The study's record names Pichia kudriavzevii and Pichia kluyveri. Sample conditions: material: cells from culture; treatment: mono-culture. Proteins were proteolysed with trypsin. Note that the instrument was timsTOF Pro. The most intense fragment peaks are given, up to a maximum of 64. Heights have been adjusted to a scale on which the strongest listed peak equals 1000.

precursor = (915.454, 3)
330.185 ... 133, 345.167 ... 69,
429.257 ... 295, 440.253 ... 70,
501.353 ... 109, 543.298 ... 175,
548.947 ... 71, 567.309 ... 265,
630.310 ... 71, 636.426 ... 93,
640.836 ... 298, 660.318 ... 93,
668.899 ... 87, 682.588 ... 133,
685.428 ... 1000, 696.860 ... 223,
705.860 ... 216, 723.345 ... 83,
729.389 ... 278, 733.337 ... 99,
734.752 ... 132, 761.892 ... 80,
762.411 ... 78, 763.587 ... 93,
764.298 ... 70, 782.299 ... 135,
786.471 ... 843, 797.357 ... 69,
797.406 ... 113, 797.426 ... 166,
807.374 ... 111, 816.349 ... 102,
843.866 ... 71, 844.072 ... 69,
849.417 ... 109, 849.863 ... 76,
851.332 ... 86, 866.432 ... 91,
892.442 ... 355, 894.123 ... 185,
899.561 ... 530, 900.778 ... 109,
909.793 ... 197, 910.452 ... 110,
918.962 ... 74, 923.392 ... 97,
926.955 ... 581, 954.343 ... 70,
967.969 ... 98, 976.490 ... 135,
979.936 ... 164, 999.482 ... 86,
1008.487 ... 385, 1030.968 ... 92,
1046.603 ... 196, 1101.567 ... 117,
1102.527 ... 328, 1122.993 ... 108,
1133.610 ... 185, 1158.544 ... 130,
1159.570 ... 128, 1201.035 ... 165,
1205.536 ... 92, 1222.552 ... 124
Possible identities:
  VVMVNWYGDSALEM[Oxidation]SM[Oxidation]ITPSGVVVK | high
Modifications: oxidation on M14 and oxidation on M16 | Monoisotopic mass: 2743.3271 Da | Share of listed intensity explained: 58% | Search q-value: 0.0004 | Observed mass: 2743.340 Da | Order not fixed by the main ion series: V1-M3, G8-S10, L12-E13, P19-K25
Marked peaks:
685.428,y7
786.471,y8
899.561,y9
1046.603,y10
1133.610,y11
567.309,y11++
640.836,y12++
761.892,y14++
797.406,y15++
926.955,y18++
1008.487,y19++
1158.544,y21++
330.185,b3
429.257,b4
543.298,b5
729.389,b6
892.442,b7
1222.552,b11
976.490,y19-CH4SO++
999.482,y19-H2O++
1205.536,b11-NH3
894.123,p-CH4SO+++
440.253,int PSGVV